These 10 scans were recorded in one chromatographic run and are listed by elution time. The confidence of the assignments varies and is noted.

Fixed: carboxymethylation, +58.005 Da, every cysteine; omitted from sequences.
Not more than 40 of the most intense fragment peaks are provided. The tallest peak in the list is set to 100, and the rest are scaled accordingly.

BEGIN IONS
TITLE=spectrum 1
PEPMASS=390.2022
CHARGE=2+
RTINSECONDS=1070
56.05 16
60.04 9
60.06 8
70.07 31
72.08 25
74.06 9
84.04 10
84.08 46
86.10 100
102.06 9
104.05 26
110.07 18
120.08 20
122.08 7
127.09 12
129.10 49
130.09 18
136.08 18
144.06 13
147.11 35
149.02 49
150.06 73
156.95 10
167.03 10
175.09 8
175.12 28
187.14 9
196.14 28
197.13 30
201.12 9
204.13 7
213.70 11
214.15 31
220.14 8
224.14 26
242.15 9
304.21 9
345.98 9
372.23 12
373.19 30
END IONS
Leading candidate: no reliable match

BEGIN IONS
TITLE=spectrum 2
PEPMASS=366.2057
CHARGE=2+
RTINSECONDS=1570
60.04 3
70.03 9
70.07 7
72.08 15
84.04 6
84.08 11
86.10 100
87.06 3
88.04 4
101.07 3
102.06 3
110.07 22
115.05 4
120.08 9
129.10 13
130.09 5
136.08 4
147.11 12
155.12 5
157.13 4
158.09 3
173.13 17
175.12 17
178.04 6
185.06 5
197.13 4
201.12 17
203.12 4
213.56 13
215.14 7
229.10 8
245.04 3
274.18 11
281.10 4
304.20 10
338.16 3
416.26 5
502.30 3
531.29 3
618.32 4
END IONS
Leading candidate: unassigned

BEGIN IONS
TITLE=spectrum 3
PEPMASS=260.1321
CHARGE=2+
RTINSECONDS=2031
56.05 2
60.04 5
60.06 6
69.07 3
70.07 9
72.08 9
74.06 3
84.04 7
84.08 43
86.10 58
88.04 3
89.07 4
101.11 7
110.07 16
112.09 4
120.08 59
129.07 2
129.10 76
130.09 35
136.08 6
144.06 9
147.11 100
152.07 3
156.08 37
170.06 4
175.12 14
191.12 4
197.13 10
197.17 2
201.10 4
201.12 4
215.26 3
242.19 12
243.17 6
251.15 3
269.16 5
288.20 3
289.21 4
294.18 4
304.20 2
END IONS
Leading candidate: no confident match

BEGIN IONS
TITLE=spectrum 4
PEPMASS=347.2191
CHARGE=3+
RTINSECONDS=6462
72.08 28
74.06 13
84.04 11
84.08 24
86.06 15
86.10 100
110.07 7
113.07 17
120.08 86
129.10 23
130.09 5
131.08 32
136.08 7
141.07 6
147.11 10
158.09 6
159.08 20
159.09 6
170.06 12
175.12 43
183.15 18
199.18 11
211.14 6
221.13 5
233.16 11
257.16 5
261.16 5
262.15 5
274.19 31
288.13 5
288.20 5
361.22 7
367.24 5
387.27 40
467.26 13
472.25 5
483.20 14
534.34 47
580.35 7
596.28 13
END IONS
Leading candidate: no confident match

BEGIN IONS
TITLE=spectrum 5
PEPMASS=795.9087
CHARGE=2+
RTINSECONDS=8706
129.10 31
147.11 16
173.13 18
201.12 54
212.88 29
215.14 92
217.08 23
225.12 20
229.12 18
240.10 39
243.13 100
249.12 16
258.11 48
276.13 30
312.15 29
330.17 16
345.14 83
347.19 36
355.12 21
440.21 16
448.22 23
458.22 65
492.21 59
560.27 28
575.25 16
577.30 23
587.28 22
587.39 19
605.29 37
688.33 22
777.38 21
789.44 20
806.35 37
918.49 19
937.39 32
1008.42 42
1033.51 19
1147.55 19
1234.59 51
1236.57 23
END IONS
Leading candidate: unassigned

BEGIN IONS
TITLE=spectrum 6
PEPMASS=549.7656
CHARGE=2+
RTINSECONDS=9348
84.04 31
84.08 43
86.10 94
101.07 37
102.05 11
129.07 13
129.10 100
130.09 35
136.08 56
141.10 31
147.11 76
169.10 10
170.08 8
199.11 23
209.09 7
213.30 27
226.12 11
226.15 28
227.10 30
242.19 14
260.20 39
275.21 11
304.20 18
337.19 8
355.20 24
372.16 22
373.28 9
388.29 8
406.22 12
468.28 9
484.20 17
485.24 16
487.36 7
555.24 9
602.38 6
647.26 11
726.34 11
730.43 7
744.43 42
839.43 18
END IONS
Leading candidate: QEPEELPEK
Probability correct: 25%
Alternatives: none in contention
Assignments: imm. E-H2O at 84.04, imm. K-NH3 at 84.08, imm. L/I at 86.10, a1 at 101.07, imm. E at 102.05, y1-H2O at 129.10, y1-NH3 at 130.09, y1 at 147.11, y3-H2O at 355.20, y4-H2O at 468.28, b4 at 484.20, b6 at 726.34

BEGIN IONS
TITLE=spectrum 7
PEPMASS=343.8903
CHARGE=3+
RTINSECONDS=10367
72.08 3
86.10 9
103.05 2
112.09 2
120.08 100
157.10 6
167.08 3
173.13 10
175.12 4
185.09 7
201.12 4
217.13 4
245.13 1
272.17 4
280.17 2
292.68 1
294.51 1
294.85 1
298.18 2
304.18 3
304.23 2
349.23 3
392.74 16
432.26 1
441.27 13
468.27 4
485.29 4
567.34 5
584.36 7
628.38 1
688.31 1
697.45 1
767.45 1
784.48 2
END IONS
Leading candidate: no reliable match

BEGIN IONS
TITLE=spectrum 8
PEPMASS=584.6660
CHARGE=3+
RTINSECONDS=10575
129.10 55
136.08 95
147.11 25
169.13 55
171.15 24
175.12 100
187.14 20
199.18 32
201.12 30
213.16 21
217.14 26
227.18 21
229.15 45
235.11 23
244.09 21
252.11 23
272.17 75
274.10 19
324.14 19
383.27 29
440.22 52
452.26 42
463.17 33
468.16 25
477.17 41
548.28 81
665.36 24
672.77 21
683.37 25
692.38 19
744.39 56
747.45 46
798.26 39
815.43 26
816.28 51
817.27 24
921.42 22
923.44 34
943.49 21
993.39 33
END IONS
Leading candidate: SPLLAGGSPPQPVVPAHK
Probability correct: 60%
Alternatives: none in contention
Assignments: y1-H2O at 129.10, y1 at 147.11, y4 at 452.26, b8-H2O at 665.36, b8 at 683.37, y7 at 747.45

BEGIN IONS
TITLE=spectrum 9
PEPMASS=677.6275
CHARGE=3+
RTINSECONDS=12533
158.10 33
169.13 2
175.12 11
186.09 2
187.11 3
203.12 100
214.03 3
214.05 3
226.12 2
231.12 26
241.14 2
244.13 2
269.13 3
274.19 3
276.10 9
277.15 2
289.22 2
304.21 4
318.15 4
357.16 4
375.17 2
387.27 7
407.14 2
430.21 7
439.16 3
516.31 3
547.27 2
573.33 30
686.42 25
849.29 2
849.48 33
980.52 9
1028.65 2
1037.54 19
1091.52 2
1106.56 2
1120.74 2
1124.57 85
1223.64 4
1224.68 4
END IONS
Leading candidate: not identified

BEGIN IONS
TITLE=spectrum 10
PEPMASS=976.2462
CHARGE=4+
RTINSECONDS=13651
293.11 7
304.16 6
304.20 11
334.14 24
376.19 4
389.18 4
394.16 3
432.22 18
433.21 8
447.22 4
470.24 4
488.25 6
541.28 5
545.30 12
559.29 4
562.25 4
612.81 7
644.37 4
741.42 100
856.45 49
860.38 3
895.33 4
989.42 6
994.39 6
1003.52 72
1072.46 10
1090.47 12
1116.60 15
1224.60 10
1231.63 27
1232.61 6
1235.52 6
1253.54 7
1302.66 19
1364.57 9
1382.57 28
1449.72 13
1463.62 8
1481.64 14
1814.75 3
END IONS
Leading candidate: no reliable match

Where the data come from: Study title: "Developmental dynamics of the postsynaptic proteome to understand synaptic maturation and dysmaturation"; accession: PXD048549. Organisms in this study: Callithrix jacchus and Mus musculus. The sample: health: normal; time: adult; extract: postsynaptic density fraction. Protease for the digest: trypsin. Acquisition: HCD on Q Exactive HF-X.